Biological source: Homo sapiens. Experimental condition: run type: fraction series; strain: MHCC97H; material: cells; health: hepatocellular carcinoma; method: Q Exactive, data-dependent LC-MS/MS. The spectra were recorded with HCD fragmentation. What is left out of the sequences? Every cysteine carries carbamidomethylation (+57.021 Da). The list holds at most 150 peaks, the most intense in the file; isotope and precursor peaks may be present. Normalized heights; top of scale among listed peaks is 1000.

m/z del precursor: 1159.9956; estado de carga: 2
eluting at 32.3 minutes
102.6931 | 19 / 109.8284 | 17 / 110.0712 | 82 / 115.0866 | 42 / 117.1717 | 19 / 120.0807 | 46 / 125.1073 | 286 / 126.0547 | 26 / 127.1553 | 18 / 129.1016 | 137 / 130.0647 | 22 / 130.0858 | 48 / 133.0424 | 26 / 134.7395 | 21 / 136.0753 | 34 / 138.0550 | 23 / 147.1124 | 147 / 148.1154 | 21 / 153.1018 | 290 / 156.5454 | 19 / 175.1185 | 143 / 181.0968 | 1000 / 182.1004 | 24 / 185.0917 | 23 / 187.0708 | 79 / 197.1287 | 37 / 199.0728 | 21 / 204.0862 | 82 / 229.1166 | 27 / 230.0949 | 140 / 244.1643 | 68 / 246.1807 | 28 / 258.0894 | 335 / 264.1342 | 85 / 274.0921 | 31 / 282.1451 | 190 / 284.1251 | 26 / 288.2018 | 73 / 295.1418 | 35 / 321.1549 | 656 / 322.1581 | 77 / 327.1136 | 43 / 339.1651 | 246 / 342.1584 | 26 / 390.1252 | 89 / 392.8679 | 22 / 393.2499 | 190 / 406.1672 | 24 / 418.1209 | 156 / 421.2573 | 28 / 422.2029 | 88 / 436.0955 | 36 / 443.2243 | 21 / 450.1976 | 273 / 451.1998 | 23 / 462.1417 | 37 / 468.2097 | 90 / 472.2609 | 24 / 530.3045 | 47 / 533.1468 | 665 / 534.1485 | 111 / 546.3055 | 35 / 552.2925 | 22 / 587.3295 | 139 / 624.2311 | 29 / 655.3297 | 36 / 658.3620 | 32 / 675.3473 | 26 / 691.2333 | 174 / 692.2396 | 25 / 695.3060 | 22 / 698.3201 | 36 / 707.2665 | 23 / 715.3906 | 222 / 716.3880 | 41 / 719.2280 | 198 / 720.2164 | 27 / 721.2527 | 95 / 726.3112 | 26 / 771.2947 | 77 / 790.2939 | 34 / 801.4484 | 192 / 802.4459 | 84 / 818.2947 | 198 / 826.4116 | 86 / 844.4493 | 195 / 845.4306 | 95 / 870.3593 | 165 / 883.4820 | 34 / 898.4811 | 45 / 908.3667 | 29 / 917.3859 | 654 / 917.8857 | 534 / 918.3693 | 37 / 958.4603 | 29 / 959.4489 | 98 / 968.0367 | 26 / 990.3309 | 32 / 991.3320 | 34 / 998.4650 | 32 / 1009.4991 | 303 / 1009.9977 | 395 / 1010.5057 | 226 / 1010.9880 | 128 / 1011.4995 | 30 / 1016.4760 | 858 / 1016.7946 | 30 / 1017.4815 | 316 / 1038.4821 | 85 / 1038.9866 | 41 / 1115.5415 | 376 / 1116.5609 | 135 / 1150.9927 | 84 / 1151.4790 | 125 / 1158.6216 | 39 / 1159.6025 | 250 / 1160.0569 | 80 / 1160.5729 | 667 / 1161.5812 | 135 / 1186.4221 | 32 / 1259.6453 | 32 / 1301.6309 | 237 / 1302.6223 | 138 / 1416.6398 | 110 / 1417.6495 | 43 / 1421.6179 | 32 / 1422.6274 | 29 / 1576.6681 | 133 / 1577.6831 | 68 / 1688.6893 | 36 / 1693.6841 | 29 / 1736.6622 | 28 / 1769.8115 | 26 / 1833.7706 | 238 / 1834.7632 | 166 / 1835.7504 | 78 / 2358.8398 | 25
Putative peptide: (+42.01)-VGTGEPCCDWVGDEGAGHFVK, 0.99
Elemental formula: C99H143N27O34S2 | Precursor mass error: +1.5 ppm | Explained intensity: 54% | From protein: 6-phosphogluconate dehydrogenase, decarboxylating (PGD, P52209) | Order taken from the database: V1-E5, P6-C7, D13-E14
Fragment assignments: 181.0968 = b_2-H2O, 1016.4760 = y_10, 533.1468 = int(PCCD), 917.3859 = y_16++, 917.8857 = y_16++ 13C, 1115.5415 = y_11, 258.0894 = int(PC), 1017.4815 = y_10 13C, 339.1651 = b_4-H2O, 1833.7706 = y_16, 1301.6309 = y_12, 715.3906 = y_7, 719.2280 = int(PCCDW), 818.2947 = int(PCCDWV), 393.2499 = y_3, 282.1451 = b_3-H2O, 1834.7632 = y_16 13C, 418.1209 = int(PCC), 147.1124 = y_1, 230.0949 = int(PC-CO), 587.3295 = y_5, 129.1016 = y_1-H2O, 1576.6681 = y_14, 1151.4790 = precursor-NH3++, 534.1485 = int(PCCD) 13C, 1416.6398 = y_13, 959.4489 = y_9, 468.2097 = b_5-H2O, 826.4116 = y_8-H2O, 1150.9927 = precursor-H2O++, 110.0712 = imm H, 187.0708 = int(GE), 1577.6831 = y_14 13C, 130.0858 = y_1-NH3, 530.3045 = y_4, 120.0807 = imm F, 1417.6495 = y_13 13C, 716.3880 = y_7 13C, 462.1417 = int(CDW), 436.0955 = int(CCD), 1186.4221 = b_10-H2O, 998.4650 = y_10-H2O, 658.3620 = y_6, 908.3667 = y_16-H2O++, 246.1807 = y_2, 133.0424 = imm C(cam), 284.1251 = int(GEP), 182.1004 = b_2-H2O 13C, 148.1154 = y_1 13C